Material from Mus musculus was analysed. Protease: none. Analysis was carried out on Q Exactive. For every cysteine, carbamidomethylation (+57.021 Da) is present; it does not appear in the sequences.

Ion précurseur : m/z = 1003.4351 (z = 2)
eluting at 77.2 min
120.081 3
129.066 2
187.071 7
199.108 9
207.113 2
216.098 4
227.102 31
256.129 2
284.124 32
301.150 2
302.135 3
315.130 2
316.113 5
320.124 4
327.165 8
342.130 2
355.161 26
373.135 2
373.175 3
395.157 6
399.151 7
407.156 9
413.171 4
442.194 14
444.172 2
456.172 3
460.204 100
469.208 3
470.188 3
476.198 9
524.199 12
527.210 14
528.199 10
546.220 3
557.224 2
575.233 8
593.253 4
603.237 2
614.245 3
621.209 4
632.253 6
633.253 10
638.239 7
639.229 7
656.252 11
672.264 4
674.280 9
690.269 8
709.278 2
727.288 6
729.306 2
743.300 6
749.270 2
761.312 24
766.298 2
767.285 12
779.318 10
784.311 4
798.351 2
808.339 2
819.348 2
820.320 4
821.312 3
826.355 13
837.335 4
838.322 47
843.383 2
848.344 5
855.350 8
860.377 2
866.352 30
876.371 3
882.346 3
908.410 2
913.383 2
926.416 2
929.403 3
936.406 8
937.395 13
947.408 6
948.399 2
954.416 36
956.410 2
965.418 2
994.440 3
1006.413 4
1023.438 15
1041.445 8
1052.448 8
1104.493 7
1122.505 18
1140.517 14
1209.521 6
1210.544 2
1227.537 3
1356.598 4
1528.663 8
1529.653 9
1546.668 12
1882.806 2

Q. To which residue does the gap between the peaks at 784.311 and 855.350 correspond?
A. The separation is 71.039, consistent with alanine (A) at residue mass 71.037.

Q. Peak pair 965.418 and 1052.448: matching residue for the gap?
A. Gap: 87.030 | Match: serine (S) | Residue mass: 87.032

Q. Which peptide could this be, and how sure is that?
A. QPGEEDQAVSVSFGDPEGAS
Certainty: high
Runners-up: QPGEEDQAVSVSFGDPEGSA, very low
The evidence is split between these peptides.

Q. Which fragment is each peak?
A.
- 120.081: imm. F
- 129.066: int(GA)
- 187.071: int(GE)
- 199.108: int(PE-CO)
- 216.098: y3-H2O
- 227.102: int(PE)
- 284.124: int(PGE)
- 315.130: int(DQA)
- 316.113: int(GEE)
- 320.124: int(FGD)
- 342.130: int(DPE)
- 355.161: int(PEGA)
- 373.135: int(EDQ)
- 395.157: b4-NH3
- 399.151: int(GDPE)
- 407.156: int(SFGD)
- 442.194: y5-H2O
- 444.172: int(EDQA)
- 460.204: y5
- 524.199: b5-NH3
- 557.224: y6-H2O
- 575.233: y6
- 614.245: y7-H2O
- 632.253: y7
- 638.239: b6-H2O
- 639.229: b6-NH3
- 656.252: b6
- 761.312: y8-H2O
- 766.298: b7-H2O
- 767.285: b7-NH3
- 779.318: y8
- 784.311: b7
- 837.335: b8-H2O
- 838.322: b8-NH3
- 848.344: y9-H2O
- 855.350: b8
- 866.352: y9
- 926.416: a9
- 936.406: b9-H2O
- 937.395: b9-NH3
- 947.408: y10-H2O
- 954.416: b9
- 965.418: y10
- 994.440: p-H2O(2+)
- 1023.438: b10-H2O
- 1041.445: b10
- 1052.448: y11
- 1122.505: b11-H2O
- 1140.517: b11
- 1209.521: b12-H2O
- 1227.537: b12
- 1356.598: b13-H2O
- 1528.663: b15-H2O
- 1529.653: b15-NH3
- 1546.668: b15
- 1882.806: b19-H2O

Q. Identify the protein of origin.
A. Alpha-defensin 24 (Defa24, Q5G865), residues 34 to 53.

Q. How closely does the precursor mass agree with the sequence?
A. The error is +0.4 ppm relative to the theoretical m/z of 1003.4347.